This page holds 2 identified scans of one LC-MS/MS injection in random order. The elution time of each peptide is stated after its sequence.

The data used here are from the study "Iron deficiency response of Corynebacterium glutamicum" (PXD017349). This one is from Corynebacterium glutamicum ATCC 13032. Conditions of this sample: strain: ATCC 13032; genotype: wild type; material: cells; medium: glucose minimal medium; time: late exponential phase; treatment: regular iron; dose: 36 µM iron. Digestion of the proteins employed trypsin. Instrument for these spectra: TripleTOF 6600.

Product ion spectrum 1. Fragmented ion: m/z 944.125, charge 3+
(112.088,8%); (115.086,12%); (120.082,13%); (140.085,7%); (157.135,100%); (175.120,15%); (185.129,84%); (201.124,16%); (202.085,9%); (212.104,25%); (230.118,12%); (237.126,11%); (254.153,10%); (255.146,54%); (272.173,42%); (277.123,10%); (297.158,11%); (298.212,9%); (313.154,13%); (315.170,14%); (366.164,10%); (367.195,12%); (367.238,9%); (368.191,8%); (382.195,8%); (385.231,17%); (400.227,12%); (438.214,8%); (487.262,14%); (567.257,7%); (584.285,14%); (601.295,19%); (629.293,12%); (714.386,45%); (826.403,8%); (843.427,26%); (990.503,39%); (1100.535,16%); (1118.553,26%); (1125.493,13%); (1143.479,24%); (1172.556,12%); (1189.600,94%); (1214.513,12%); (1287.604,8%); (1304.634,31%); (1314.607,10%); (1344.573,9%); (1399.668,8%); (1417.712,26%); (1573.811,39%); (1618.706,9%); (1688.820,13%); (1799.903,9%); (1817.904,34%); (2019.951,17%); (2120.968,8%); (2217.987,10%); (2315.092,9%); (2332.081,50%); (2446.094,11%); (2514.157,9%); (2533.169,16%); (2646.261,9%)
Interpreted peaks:
ion	m/z
y(1)	175.120
y(2)	272.173
y(3)	400.227
y(4)	487.262
y(5)	601.295
y(6)	714.386
y(7)	843.427
y(8)	990.503
y(9)	1118.553
y(10)	1189.600
y(11)	1304.634
y(12)	1417.712
y(13)	1573.811
y(14)	1688.820
y(15)	1817.904
y(17)	2019.951
y(18)	2120.968
y(20)	2332.081
y(21)	2446.094
y(22)	2533.169
y(23)	2646.261
b(2)	185.129
b(3)	298.212
b(21)(2+)	1172.556
y(2)-NH3	255.146
y(5)-NH3	584.285
y(7)-NH3	826.403
y(9)-H2O	1100.535
y(11)-NH3	1287.604
y(15)-H2O	1799.903
y(19)-NH3	2217.987
y(20)-NH3	2315.092
y(23)-H2O(2+)	1314.607
b(4)-H2O	367.238
b(11)-NH3	1125.493
a(2)	157.135
internal IS	201.124
internal SN	202.085
internal NP	212.104
internal PNT	313.154
immonium R-NH3	112.088
immonium F	120.082
Leading candidate: AIISNPNTSDEDRLDAQFELNSQPR
Posterior probability: 0.99
Eluted at 63.6 min

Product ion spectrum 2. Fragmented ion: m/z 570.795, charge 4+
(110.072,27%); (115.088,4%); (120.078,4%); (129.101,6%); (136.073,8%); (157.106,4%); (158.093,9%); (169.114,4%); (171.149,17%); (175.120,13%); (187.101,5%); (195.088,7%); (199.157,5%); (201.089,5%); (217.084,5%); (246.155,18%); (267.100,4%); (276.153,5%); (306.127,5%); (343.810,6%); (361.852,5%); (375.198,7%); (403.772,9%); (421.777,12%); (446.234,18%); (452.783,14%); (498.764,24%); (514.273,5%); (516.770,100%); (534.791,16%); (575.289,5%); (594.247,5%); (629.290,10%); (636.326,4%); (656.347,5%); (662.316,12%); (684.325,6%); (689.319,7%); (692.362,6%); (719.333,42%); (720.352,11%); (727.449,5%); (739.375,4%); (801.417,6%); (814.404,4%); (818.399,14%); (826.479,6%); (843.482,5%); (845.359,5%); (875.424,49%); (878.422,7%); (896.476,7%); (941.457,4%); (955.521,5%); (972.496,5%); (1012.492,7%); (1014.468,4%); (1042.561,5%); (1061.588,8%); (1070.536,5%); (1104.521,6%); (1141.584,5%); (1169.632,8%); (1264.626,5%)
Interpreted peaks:
ion	m/z
y(1)	175.120
y(2)	246.155
y(3)	375.198
y(4)	446.234
y(5)	575.289
y(6)	662.316
y(7)	719.333
y(8)	818.399
y(9)	875.424
y(10)	1012.492
y(18)(3+)	656.347
b(8)	955.521
y(1)-NH3	158.093
b(15)-NH3(2+)	801.417
a(2)	171.149
immonium H	110.072
Leading candidate: VVDELRDKIAEHGVGSEAEAR
Posterior probability: 0.99
Eluted at 38.4 min